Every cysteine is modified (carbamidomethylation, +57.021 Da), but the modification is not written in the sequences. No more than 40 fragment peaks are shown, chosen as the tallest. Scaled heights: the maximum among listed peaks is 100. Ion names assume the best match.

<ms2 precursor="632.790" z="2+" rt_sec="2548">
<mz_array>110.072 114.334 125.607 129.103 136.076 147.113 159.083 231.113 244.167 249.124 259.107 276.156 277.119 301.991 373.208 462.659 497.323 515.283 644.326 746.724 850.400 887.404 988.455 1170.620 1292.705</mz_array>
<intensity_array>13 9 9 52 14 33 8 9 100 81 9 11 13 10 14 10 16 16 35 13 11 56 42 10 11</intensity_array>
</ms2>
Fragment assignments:
  147.11 y1 +K
  244.17 y2 +P
  373.21 y3 +E
  515.28 y5 +AA
  644.33 y6 +E
  887.40 y8 +N(deam)Q
  988.46 y9 +T
  277.12 b2 +EF
  129.10 y1-18
  259.11 b2-18
  249.12 a2
Peptide call: EFTN(deam)QEAAEPK
Estimated probability: 0.55
Close rivals: EFTNQ(deam)EAAEPK (confidence 0.45)
Species: Homo sapiens; Measured neutral mass: 1263.565 Da

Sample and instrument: The sample was taken from Homo sapiens. Sample details: strain: MCF7; material: cell line. Protein digestion was performed with trypsin. The fragmentation method was HCD.